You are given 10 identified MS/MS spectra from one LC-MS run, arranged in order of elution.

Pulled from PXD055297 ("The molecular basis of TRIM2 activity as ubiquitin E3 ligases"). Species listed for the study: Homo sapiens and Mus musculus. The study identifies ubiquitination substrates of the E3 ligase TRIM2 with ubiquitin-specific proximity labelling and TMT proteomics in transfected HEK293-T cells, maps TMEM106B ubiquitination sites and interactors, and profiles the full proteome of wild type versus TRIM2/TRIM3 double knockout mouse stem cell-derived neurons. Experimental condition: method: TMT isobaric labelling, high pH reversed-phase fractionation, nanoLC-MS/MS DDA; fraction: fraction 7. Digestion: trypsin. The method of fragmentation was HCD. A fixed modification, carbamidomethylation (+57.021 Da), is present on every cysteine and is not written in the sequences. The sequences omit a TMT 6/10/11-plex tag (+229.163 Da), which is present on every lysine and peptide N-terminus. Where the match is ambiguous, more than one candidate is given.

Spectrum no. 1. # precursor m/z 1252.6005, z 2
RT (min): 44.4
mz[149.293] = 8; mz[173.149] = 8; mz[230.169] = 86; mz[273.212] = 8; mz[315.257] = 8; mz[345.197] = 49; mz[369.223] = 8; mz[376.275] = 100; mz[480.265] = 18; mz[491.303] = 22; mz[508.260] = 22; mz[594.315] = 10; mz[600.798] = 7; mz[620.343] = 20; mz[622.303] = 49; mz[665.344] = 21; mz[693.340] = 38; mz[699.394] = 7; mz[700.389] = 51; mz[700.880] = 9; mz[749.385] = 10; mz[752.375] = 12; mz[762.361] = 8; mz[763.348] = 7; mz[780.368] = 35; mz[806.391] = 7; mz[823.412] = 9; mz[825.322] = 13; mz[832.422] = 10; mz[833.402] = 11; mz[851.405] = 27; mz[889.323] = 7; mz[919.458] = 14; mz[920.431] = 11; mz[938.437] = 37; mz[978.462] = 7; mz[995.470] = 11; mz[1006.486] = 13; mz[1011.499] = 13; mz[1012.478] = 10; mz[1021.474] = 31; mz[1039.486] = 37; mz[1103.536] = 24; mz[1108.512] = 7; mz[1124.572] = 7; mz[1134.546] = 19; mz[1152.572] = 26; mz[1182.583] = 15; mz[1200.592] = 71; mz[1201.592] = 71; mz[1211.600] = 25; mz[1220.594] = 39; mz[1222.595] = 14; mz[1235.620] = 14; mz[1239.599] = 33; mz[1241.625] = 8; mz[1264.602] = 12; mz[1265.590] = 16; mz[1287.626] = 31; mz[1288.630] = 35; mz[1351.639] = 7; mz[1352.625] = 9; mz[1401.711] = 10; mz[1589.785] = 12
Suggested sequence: DYNASASTISPPSSM[+15.9949]EEDK selected as M+1 - 90% or DYNASASTISPP[+15.9949]SSMEEDK selected as M+1 - 5% or DYNASASTISP[+15.9949]PSSMEEDK selected as M+1 - 5%
The fragments leave the site open.
Peak assignments (best match):
mz[149.293] = 8 = unknown; mz[173.149] = 8 = unknown; mz[230.169] = 86 = tag ion; mz[273.212] = 8 = unknown; mz[315.257] = 8 = unknown; mz[345.197] = 49 = b1; mz[369.223] = 8 = unknown; mz[376.275] = 100 = y1; mz[480.265] = 18 = a2; mz[491.303] = 22 = y2; mz[508.260] = 22 = b2; mz[594.315] = 10 = a3; mz[600.798] = 7 = unknown; mz[620.343] = 20 = y3; mz[622.303] = 49 = b3; mz[665.344] = 21 = a4; mz[693.340] = 38 = b4; mz[699.394] = 7 = unknown; mz[700.389] = 51 = unknown; mz[700.880] = 9 = unknown; mz[749.385] = 10 = y4; mz[752.375] = 12 = a5; mz[762.361] = 8 = b5-H2O; mz[763.348] = 7 = b5-NH3; mz[780.368] = 35 = b5; mz[806.391] = 7 = unknown; mz[823.412] = 9 = a6; mz[825.322] = 13 = unknown; mz[832.422] = 10 = y5-CH4SO; mz[833.402] = 11 = b6-H2O; mz[851.405] = 27 = b6; mz[889.323] = 7 = unknown; mz[919.458] = 14 = y6-CH4SO; mz[920.431] = 11 = b7-H2O; mz[938.437] = 37 = b7; mz[978.462] = 7 = unknown; mz[995.470] = 11 = unknown; mz[1006.486] = 13 = y7-CH4SO; mz[1011.499] = 13 = a8; mz[1012.478] = 10 = unknown; mz[1021.474] = 31 = b8-H2O; mz[1039.486] = 37 = b8; mz[1103.536] = 24 = y8-CH4SO; mz[1108.512] = 7 = unknown; mz[1124.572] = 7 = a9; mz[1134.546] = 19 = b9-H2O; mz[1152.572] = 26 = b9; mz[1182.583] = 15 = unknown; mz[1200.592] = 71 = y9-CH4SO; mz[1201.592] = 71 = y9-CH4SO isotope; mz[1211.600] = 25 = unknown; mz[1220.594] = 39 = unknown; mz[1222.595] = 14 = unknown; mz[1235.620] = 14 = unknown; mz[1239.599] = 33 = b10; mz[1241.625] = 8 = unknown; mz[1264.602] = 12 = y9; mz[1265.590] = 16 = unknown; mz[1287.626] = 31 = y10-CH4SO; mz[1288.630] = 35 = y10-CH4SO isotope; mz[1351.639] = 7 = y10; mz[1352.625] = 9 = unknown; mz[1401.711] = 10 = unknown; mz[1589.785] = 12 = unknown

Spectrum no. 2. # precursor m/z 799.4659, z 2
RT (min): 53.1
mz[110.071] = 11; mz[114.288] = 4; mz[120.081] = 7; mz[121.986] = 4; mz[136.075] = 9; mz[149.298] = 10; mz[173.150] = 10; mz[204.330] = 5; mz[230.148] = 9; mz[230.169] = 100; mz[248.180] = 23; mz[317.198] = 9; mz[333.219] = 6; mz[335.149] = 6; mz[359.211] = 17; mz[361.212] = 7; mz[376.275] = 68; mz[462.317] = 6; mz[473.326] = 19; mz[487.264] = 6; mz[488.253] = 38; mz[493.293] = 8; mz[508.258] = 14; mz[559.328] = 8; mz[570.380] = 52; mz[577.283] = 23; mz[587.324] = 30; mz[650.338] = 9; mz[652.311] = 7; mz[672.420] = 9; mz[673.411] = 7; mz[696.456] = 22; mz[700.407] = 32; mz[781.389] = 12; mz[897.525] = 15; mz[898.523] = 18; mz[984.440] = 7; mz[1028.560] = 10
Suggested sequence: EEVLPTEPPK selected as M+1 - 99%
Peak assignments:
mz[110.071] = 11 = unknown; mz[114.288] = 4 = unknown; mz[120.081] = 7 = unknown; mz[121.986] = 4 = unknown; mz[136.075] = 9 = unknown; mz[149.298] = 10 = unknown; mz[173.150] = 10 = unknown; mz[204.330] = 5 = unknown; mz[230.148] = 9 = unknown; mz[230.169] = 100 = tag ion; mz[248.180] = 23 = unknown; mz[317.198] = 9 = unknown; mz[333.219] = 6 = unknown; mz[335.149] = 6 = unknown; mz[359.211] = 17 = b1; mz[361.212] = 7 = unknown; mz[376.275] = 68 = y1; mz[462.317] = 6 = unknown; mz[473.326] = 19 = y2; mz[487.264] = 6 = unknown; mz[488.253] = 38 = b2; mz[493.293] = 8 = unknown; mz[508.258] = 14 = unknown; mz[559.328] = 8 = a3; mz[570.380] = 52 = y3; mz[577.283] = 23 = unknown; mz[587.324] = 30 = b3; mz[650.338] = 9 = unknown; mz[652.311] = 7 = unknown; mz[672.420] = 9 = unknown; mz[673.411] = 7 = unknown; mz[696.456] = 22 = unknown; mz[700.407] = 32 = b4; mz[781.389] = 12 = unknown; mz[897.525] = 15 = y6; mz[898.523] = 18 = y6 isotope; mz[984.440] = 7 = unknown; mz[1028.560] = 10 = unknown

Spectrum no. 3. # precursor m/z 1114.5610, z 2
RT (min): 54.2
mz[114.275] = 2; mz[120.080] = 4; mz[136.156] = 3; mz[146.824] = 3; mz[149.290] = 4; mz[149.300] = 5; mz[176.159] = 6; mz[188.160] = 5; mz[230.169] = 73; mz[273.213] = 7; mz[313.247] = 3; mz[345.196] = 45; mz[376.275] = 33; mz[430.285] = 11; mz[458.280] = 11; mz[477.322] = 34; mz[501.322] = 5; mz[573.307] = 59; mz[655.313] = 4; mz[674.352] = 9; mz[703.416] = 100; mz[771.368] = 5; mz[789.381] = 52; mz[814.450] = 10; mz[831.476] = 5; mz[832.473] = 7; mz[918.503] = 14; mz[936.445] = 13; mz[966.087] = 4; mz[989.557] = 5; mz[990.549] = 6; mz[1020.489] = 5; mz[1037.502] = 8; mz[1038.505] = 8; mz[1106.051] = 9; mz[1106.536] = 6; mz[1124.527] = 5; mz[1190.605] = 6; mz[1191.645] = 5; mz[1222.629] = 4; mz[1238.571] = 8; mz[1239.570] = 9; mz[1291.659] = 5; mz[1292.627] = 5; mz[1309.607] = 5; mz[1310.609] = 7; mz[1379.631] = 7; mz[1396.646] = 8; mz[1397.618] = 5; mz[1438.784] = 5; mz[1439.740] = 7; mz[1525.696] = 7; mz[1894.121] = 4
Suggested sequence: DLDTDFTSNASQPETK selected as M+1 - 99%
Peak assignments:
mz[114.275] = 2 = unknown; mz[120.080] = 4 = immonium F; mz[136.156] = 3 = unknown; mz[146.824] = 3 = unknown; mz[149.290] = 4 = unknown; mz[149.300] = 5 = unknown; mz[176.159] = 6 = unknown; mz[188.160] = 5 = unknown; mz[230.169] = 73 = tag ion; mz[273.213] = 7 = unknown; mz[313.247] = 3 = unknown; mz[345.196] = 45 = b1; mz[376.275] = 33 = y1; mz[430.285] = 11 = a2; mz[458.280] = 11 = b2; mz[477.322] = 34 = y2; mz[501.322] = 5 = unknown; mz[573.307] = 59 = b3; mz[655.313] = 4 = unknown; mz[674.352] = 9 = b4; mz[703.416] = 100 = y4; mz[771.368] = 5 = b5-H2O; mz[789.381] = 52 = b5; mz[814.450] = 10 = y5-NH3; mz[831.476] = 5 = y5; mz[832.473] = 7 = y5 isotope; mz[918.503] = 14 = y6; mz[936.445] = 13 = b6; mz[966.087] = 4 = unknown; mz[989.557] = 5 = unknown; mz[990.549] = 6 = unknown; mz[1020.489] = 5 = unknown; mz[1037.502] = 8 = b7; mz[1038.505] = 8 = b7 isotope; mz[1106.051] = 9 = unknown; mz[1106.536] = 6 = unknown; mz[1124.527] = 5 = b8; mz[1190.605] = 6 = unknown; mz[1191.645] = 5 = unknown; mz[1222.629] = 4 = unknown; mz[1238.571] = 8 = b9; mz[1239.570] = 9 = b9 isotope; mz[1291.659] = 5 = y10; mz[1292.627] = 5 = unknown; mz[1309.607] = 5 = b10; mz[1310.609] = 7 = b10 isotope; mz[1379.631] = 7 = unknown; mz[1396.646] = 8 = b11; mz[1397.618] = 5 = unknown; mz[1438.784] = 5 = unknown; mz[1439.740] = 7 = unknown; mz[1525.696] = 7 = unknown; mz[1894.121] = 4 = unknown

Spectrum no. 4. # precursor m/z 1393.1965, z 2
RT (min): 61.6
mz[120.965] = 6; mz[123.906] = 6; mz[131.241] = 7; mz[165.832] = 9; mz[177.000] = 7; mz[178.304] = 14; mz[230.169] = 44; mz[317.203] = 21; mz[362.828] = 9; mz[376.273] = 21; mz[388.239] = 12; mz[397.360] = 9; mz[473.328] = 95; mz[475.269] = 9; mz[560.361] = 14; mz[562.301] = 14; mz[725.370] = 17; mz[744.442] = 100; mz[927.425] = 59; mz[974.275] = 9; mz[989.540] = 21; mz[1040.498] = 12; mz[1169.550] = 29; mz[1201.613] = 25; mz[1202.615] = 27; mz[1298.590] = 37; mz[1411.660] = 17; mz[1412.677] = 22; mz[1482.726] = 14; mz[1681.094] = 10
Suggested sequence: SASSYSDIEEIATPDSSAPSSPK selected as M+1 - 99%
Peak assignments:
mz[120.965] = 6 = unknown; mz[123.906] = 6 = unknown; mz[131.241] = 7 = unknown; mz[165.832] = 9 = unknown; mz[177.000] = 7 = unknown; mz[178.304] = 14 = unknown; mz[230.169] = 44 = tag ion; mz[317.203] = 21 = b1; mz[362.828] = 9 = unknown; mz[376.273] = 21 = y1; mz[388.239] = 12 = b2; mz[397.360] = 9 = unknown; mz[473.328] = 95 = y2; mz[475.269] = 9 = b3; mz[560.361] = 14 = y3; mz[562.301] = 14 = b4; mz[725.370] = 17 = b5; mz[744.442] = 100 = y5; mz[927.425] = 59 = b7; mz[974.275] = 9 = unknown; mz[989.540] = 21 = y8; mz[1040.498] = 12 = b8; mz[1169.550] = 29 = b9; mz[1201.613] = 25 = y10; mz[1202.615] = 27 = y10 isotope; mz[1298.590] = 37 = b10; mz[1411.660] = 17 = b11; mz[1412.677] = 22 = unknown; mz[1482.726] = 14 = b12; mz[1681.094] = 10 = unknown

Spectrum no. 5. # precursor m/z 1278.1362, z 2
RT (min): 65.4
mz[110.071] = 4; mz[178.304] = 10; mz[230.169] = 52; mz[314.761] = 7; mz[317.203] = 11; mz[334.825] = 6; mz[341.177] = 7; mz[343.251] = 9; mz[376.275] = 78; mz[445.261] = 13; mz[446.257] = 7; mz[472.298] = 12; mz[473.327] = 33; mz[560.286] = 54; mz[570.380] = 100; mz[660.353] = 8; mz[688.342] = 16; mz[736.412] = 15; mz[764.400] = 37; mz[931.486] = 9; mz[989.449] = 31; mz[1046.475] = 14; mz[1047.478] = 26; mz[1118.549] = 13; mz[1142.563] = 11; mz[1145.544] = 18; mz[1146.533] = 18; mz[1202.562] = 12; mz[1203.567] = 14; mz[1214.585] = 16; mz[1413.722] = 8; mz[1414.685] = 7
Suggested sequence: SQDQWDGVGPLPDCAEPPK selected as M+1 - 99%
Peak assignments:
mz[110.071] = 4 = unknown; mz[178.304] = 10 = unknown; mz[230.169] = 52 = tag ion; mz[314.761] = 7 = unknown; mz[317.203] = 11 = b1; mz[334.825] = 6 = unknown; mz[341.177] = 7 = unknown; mz[343.251] = 9 = unknown; mz[376.275] = 78 = y1; mz[445.261] = 13 = b2; mz[446.257] = 7 = unknown; mz[472.298] = 12 = unknown; mz[473.327] = 33 = y2; mz[560.286] = 54 = b3; mz[570.380] = 100 = y3; mz[660.353] = 8 = a4; mz[688.342] = 16 = b4; mz[736.412] = 15 = unknown; mz[764.400] = 37 = unknown; mz[931.486] = 9 = unknown; mz[989.449] = 31 = b6; mz[1046.475] = 14 = b7; mz[1047.478] = 26 = b7 isotope; mz[1118.549] = 13 = unknown; mz[1142.563] = 11 = y8; mz[1145.544] = 18 = b8; mz[1146.533] = 18 = unknown; mz[1202.562] = 12 = b9; mz[1203.567] = 14 = b9 isotope; mz[1214.585] = 16 = unknown; mz[1413.722] = 8 = unknown; mz[1414.685] = 7 = unknown

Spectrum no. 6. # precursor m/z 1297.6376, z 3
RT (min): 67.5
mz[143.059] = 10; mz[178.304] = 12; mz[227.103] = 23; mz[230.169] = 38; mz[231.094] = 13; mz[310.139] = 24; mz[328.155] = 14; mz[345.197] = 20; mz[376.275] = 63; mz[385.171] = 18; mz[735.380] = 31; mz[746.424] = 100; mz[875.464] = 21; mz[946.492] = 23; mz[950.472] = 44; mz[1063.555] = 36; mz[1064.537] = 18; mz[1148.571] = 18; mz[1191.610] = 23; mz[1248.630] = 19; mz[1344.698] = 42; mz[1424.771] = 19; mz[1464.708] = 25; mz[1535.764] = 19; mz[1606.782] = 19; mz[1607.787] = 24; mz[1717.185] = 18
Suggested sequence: DYVQSQLQGSEAAPETVEPSEAPVMAAEPTGDK selected as M+1 - 90%
Peak assignments:
mz[143.059] = 10 = unknown; mz[178.304] = 12 = unknown; mz[227.103] = 23 = internal-PE; mz[230.169] = 38 = tag ion; mz[231.094] = 13 = unknown; mz[310.139] = 24 = unknown; mz[328.155] = 14 = unknown; mz[345.197] = 20 = b1; mz[376.275] = 63 = y1; mz[385.171] = 18 = internal-PSEA; mz[735.380] = 31 = b4; mz[746.424] = 100 = y5; mz[875.464] = 21 = y6; mz[946.492] = 23 = y7; mz[950.472] = 44 = b6; mz[1063.555] = 36 = b7; mz[1064.537] = 18 = unknown; mz[1148.571] = 18 = y9; mz[1191.610] = 23 = b8; mz[1248.630] = 19 = b9; mz[1344.698] = 42 = y11; mz[1424.771] = 19 = unknown; mz[1464.708] = 25 = b11; mz[1535.764] = 19 = b12; mz[1606.782] = 19 = b13; mz[1607.787] = 24 = b13 isotope; mz[1717.185] = 18 = unknown

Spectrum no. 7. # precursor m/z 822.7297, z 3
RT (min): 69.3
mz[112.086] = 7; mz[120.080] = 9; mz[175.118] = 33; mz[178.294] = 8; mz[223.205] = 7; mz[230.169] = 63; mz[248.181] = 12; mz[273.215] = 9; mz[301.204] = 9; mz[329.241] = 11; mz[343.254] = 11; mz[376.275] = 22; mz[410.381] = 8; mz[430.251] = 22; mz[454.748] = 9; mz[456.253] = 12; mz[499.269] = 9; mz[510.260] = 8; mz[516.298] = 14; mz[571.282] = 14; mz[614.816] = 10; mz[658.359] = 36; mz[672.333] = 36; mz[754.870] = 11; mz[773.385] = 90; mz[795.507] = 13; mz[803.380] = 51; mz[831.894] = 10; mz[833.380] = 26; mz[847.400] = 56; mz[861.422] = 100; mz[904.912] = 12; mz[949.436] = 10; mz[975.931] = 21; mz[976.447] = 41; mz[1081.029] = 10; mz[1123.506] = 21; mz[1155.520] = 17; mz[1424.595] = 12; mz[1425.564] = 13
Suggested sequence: AELDDLRGEDFN[+0.9840]GSSNPLMR - 99%
Peak assignments:
mz[112.086] = 7 = immonium R-NH3; mz[120.080] = 9 = immonium F; mz[175.118] = 33 = y1; mz[178.294] = 8 = unknown; mz[223.205] = 7 = unknown; mz[230.169] = 63 = tag ion; mz[248.181] = 12 = unknown; mz[273.215] = 9 = a1; mz[301.204] = 9 = b1; mz[329.241] = 11 = unknown; mz[343.254] = 11 = unknown; mz[376.275] = 22 = unknown; mz[410.381] = 8 = unknown; mz[430.251] = 22 = b2; mz[454.748] = 9 = unknown; mz[456.253] = 12 = internal-LRGE; mz[499.269] = 9 = y4-NH3; mz[510.260] = 8 = unknown; mz[516.298] = 14 = y4; mz[571.282] = 14 = unknown; mz[614.816] = 10 = b9++; mz[658.359] = 36 = b4; mz[672.333] = 36 = b10++; mz[754.870] = 11 = unknown; mz[773.385] = 90 = b5; mz[795.507] = 13 = unknown; mz[803.380] = 51 = b12++; mz[831.894] = 10 = b13++; mz[833.380] = 26 = unknown; mz[847.400] = 56 = y15++; mz[861.422] = 100 = y8; mz[904.912] = 12 = y16++; mz[949.436] = 10 = unknown; mz[975.931] = 21 = b16++; mz[976.447] = 41 = y9; mz[1081.029] = 10 = unknown; mz[1123.506] = 21 = y10; mz[1155.520] = 17 = unknown; mz[1424.595] = 12 = y13; mz[1425.564] = 13 = unknown

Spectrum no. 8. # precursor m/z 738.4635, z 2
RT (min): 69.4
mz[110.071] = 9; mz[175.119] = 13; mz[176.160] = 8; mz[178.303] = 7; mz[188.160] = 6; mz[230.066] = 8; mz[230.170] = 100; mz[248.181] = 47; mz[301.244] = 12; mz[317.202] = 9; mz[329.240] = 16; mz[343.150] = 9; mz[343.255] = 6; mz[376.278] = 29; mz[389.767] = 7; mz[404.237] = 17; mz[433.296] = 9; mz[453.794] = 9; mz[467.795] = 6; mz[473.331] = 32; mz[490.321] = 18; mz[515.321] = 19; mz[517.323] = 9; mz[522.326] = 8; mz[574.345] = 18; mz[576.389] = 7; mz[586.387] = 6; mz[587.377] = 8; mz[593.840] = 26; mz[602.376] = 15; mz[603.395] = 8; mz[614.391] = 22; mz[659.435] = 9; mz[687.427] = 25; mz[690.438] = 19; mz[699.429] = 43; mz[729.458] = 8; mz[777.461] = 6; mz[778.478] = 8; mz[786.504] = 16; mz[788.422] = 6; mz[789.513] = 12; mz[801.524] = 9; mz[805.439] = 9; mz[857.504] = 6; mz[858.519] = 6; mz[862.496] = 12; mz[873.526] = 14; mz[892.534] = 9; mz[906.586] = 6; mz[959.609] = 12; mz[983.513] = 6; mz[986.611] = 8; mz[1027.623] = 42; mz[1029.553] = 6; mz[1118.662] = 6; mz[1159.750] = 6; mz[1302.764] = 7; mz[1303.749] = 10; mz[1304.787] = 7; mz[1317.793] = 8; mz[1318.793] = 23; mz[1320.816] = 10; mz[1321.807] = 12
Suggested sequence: SSLGLVSLGGK - 99%
Peak assignments:
mz[110.071] = 9 = unknown; mz[175.119] = 13 = unknown; mz[176.160] = 8 = unknown; mz[178.303] = 7 = unknown; mz[188.160] = 6 = unknown; mz[230.066] = 8 = unknown; mz[230.170] = 100 = tag ion; mz[248.181] = 47 = unknown; mz[301.244] = 12 = unknown; mz[317.202] = 9 = b1; mz[329.240] = 16 = unknown; mz[343.150] = 9 = unknown; mz[343.255] = 6 = unknown; mz[376.278] = 29 = y1; mz[389.767] = 7 = unknown; mz[404.237] = 17 = b2; mz[433.296] = 9 = y2; mz[453.794] = 9 = unknown; mz[467.795] = 6 = unknown; mz[473.331] = 32 = unknown; mz[490.321] = 18 = y3; mz[515.321] = 19 = unknown; mz[517.323] = 9 = b3; mz[522.326] = 8 = unknown; mz[574.345] = 18 = b4; mz[576.389] = 7 = unknown; mz[586.387] = 6 = y4-NH3; mz[587.377] = 8 = unknown; mz[593.840] = 26 = unknown; mz[602.376] = 15 = unknown; mz[603.395] = 8 = y4; mz[614.391] = 22 = unknown; mz[659.435] = 9 = a5; mz[687.427] = 25 = b5; mz[690.438] = 19 = y5; mz[699.429] = 43 = unknown; mz[729.458] = 8 = prec-H2O++; mz[777.461] = 6 = unknown; mz[778.478] = 8 = unknown; mz[786.504] = 16 = b6; mz[788.422] = 6 = unknown; mz[789.513] = 12 = y6; mz[801.524] = 9 = unknown; mz[805.439] = 9 = unknown; mz[857.504] = 6 = unknown; mz[858.519] = 6 = unknown; mz[862.496] = 12 = unknown; mz[873.526] = 14 = b7; mz[892.534] = 9 = unknown; mz[906.586] = 6 = unknown; mz[959.609] = 12 = y8; mz[983.513] = 6 = unknown; mz[986.611] = 8 = b8; mz[1027.623] = 42 = unknown; mz[1029.553] = 6 = unknown; mz[1118.662] = 6 = unknown; mz[1159.750] = 6 = y10; mz[1302.764] = 7 = unknown; mz[1303.749] = 10 = unknown; mz[1304.787] = 7 = unknown; mz[1317.793] = 8 = unknown; mz[1318.793] = 23 = unknown; mz[1320.816] = 10 = unknown; mz[1321.807] = 12 = unknown

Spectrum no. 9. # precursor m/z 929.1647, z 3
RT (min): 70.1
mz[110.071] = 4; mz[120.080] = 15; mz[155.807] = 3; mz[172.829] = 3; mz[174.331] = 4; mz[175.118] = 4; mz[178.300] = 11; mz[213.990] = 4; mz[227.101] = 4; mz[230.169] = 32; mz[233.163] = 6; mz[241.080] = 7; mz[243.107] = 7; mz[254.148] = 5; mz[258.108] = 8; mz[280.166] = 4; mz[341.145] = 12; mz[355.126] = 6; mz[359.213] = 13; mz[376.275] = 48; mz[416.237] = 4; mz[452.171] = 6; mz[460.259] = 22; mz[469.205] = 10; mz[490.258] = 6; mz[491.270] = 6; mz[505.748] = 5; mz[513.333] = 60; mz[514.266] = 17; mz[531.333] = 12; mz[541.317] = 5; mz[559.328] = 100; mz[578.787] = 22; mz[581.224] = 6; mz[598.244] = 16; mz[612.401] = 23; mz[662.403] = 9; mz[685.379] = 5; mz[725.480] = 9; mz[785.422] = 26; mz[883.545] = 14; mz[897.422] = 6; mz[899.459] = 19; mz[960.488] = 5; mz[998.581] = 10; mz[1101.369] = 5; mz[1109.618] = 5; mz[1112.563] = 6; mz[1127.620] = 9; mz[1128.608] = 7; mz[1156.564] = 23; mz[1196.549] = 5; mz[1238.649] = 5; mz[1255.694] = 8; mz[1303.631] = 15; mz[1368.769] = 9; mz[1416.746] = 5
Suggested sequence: ETVPENQEFILQEDGTLVHK selected as M+1 - 99%
Peak assignments:
mz[110.071] = 4 = immonium H; mz[120.080] = 15 = immonium F; mz[155.807] = 3 = unknown; mz[172.829] = 3 = unknown; mz[174.331] = 4 = unknown; mz[175.118] = 4 = unknown; mz[178.300] = 11 = unknown; mz[213.990] = 4 = unknown; mz[227.101] = 4 = internal-PE; mz[230.169] = 32 = tag ion; mz[233.163] = 6 = unknown; mz[241.080] = 7 = unknown; mz[243.107] = 7 = internal-NQ; mz[254.148] = 5 = unknown; mz[258.108] = 8 = internal-QE; mz[280.166] = 4 = unknown; mz[341.145] = 12 = internal-PEN; mz[355.126] = 6 = unknown; mz[359.213] = 13 = b1; mz[376.275] = 48 = y1; mz[416.237] = 4 = unknown; mz[452.171] = 6 = unknown; mz[460.259] = 22 = b2; mz[469.205] = 10 = internal-PENQ; mz[490.258] = 6 = unknown; mz[491.270] = 6 = unknown; mz[505.748] = 5 = unknown; mz[513.333] = 60 = y2; mz[514.266] = 17 = unknown; mz[531.333] = 12 = a3; mz[541.317] = 5 = b3-H2O; mz[559.328] = 100 = b3; mz[578.787] = 22 = unknown; mz[581.224] = 6 = unknown; mz[598.244] = 16 = internal-PENQE; mz[612.401] = 23 = y3; mz[662.403] = 9 = unknown; mz[685.379] = 5 = unknown; mz[725.480] = 9 = y4; mz[785.422] = 26 = b5; mz[883.545] = 14 = y6; mz[897.422] = 6 = unknown; mz[899.459] = 19 = b6; mz[960.488] = 5 = unknown; mz[998.581] = 10 = y7; mz[1101.369] = 5 = unknown; mz[1109.618] = 5 = y8-H2O; mz[1112.563] = 6 = unknown; mz[1127.620] = 9 = y8; mz[1128.608] = 7 = unknown; mz[1156.564] = 23 = b8; mz[1196.549] = 5 = unknown; mz[1238.649] = 5 = y9-NH3; mz[1255.694] = 8 = unknown; mz[1303.631] = 15 = b9; mz[1368.769] = 9 = y10; mz[1416.746] = 5 = unknown

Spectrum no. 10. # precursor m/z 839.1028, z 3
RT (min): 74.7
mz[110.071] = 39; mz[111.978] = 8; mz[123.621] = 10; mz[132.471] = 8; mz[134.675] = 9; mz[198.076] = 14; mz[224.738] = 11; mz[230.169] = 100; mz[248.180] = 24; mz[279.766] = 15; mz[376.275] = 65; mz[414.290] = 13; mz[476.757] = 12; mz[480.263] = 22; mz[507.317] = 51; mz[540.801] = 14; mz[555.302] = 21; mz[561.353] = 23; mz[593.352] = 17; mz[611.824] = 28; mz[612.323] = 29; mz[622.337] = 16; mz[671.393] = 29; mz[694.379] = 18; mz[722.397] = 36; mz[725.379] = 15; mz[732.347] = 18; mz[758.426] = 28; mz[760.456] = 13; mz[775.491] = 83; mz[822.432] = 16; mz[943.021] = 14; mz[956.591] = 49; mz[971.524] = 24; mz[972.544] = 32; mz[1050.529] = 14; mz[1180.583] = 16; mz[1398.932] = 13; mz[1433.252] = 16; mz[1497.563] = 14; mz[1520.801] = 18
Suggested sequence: EQLASVNHNIEEVEADMK selected as M+1 - 99%
Peak assignments:
mz[110.071] = 39 = immonium H; mz[111.978] = 8 = unknown; mz[123.621] = 10 = unknown; mz[132.471] = 8 = unknown; mz[134.675] = 9 = unknown; mz[198.076] = 14 = unknown; mz[224.738] = 11 = unknown; mz[230.169] = 100 = tag ion; mz[248.180] = 24 = unknown; mz[279.766] = 15 = unknown; mz[376.275] = 65 = y1; mz[414.290] = 13 = unknown; mz[476.757] = 12 = unknown; mz[480.263] = 22 = unknown; mz[507.317] = 51 = y2; mz[540.801] = 14 = unknown; mz[555.302] = 21 = unknown; mz[561.353] = 23 = unknown; mz[593.352] = 17 = unknown; mz[611.824] = 28 = b9++; mz[612.323] = 29 = b9++ isotope; mz[622.337] = 16 = y3; mz[671.393] = 29 = b4; mz[694.379] = 18 = unknown; mz[722.397] = 36 = unknown; mz[725.379] = 15 = unknown; mz[732.347] = 18 = unknown; mz[758.426] = 28 = b5; mz[760.456] = 13 = unknown; mz[775.491] = 83 = unknown; mz[822.432] = 16 = y5; mz[943.021] = 14 = unknown; mz[956.591] = 49 = unknown; mz[971.524] = 24 = b7; mz[972.544] = 32 = unknown; mz[1050.529] = 14 = y7; mz[1180.583] = 16 = unknown; mz[1398.932] = 13 = unknown; mz[1433.252] = 16 = unknown; mz[1497.563] = 14 = unknown; mz[1520.801] = 18 = unknown